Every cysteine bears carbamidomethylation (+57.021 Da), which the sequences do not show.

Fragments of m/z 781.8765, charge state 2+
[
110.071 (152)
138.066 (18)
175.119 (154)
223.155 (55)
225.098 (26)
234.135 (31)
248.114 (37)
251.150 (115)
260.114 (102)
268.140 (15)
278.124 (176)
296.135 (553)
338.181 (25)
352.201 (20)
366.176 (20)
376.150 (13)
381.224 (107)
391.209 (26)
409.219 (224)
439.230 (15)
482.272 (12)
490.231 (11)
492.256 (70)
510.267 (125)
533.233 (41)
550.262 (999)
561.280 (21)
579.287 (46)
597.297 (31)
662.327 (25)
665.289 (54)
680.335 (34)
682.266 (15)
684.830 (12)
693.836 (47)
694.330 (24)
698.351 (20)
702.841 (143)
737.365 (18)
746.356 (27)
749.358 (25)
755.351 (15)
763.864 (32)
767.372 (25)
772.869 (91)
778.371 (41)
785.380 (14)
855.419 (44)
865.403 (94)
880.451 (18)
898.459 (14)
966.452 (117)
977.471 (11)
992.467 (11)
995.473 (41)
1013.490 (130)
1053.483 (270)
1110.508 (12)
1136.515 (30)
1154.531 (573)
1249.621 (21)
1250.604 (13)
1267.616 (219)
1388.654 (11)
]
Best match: ASHLTSTSLDPYDR
Estimated confidence: 99%
Could also be: nothing close
Modifications: none
Share of listed intensity explained: 91%
Bond coverage: 11 of 13
Organism: Homo sapiens
Neutral mass: 1561.738 Da
Labelled peaks: imm. H 110.071; y(1) 175.119; internal HL-CO 223.155; internal SH 225.098; internal HL 251.150; a(3) 268.140; b(3)-H2O 278.124; b(3) 296.135; internal SHL 338.181; internal DPY 376.150; a(4) 381.224; b(4)-H2O 391.209; b(4) 409.219; internal SHLT 439.230; a(5) 482.272; b(5)-H2O 492.256; b(5) 510.267; y(4)-NH3 533.233; y(4) 550.262; b(6)-H2O 579.287; b(6) 597.297; y(5) 665.289; b(7)-H2O 680.335; y(12)-H2O²⁺ 693.836; y(12)-NH3²⁺ 694.330; b(7) 698.351; y(12)²⁺ 702.841; y(13)²⁺ 746.356; b(8)-H2O 767.372; precursor-H2O²⁺ 772.869; y(6) 778.371; b(8) 785.380; y(7) 865.403; b(9)-H2O 880.451; b(9) 898.459; y(8) 966.452; b(10)-H2O 995.473; b(10) 1013.490; y(9) 1053.483; y(10)-H2O 1136.515; y(10) 1154.531; y(11) 1267.616

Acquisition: Sampled organism(s): Homo sapiens. Tandem mass spectra were obtained by HCD.